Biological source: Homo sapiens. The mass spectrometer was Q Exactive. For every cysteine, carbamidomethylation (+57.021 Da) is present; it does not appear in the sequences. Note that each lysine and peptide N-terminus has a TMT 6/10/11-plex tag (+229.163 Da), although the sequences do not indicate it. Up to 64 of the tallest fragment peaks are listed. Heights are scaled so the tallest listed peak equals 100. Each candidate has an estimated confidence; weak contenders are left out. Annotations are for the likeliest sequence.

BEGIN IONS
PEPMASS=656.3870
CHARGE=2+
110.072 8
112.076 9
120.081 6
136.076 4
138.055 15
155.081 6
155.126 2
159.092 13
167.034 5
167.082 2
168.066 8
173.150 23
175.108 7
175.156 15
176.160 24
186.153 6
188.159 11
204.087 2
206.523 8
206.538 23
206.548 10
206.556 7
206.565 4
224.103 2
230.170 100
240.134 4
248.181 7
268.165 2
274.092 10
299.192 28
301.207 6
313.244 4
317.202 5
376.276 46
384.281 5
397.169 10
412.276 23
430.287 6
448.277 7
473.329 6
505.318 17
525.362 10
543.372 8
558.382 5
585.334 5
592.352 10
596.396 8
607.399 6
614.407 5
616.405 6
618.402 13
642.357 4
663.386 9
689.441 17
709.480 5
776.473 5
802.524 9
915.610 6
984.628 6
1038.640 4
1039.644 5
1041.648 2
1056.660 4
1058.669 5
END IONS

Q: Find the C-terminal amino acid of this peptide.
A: Lysine [K].

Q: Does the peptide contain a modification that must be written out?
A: Yes, this peptide has phosphorylation on S1.

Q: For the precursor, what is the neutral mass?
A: M = (m/z − 1.00728) × 2 = 1310.759 Da.

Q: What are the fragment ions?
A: 230.170 (cleaved tag), 376.276 (y1+), 397.169 (b1+), 412.276 (b2-H3PO4+), 505.318 (y2+), 525.362 (b3-H3PO4+), 596.396 (b4-H3PO4+), 607.399 (precursor-H3PO4++), 618.402 (y3+), 689.441 (y4+), 709.480 (b5-H3PO4+), 802.524 (y5+), 915.610 (y6+)

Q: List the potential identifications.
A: S(+79.97)ILALEK - fairly high, 85%; alternatively S(+79.97)LLALEK - very low, 15%

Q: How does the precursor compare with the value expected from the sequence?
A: The m/z should be 656.3881 in theory, so the error is -1.7 ppm.

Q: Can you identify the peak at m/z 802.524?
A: It is y5+ at m/z 802.524: the last 5 residues (LALEK), charge 1+.

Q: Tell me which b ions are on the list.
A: b1.

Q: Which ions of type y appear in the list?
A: y1, y2, y3, y4, y5 and y6.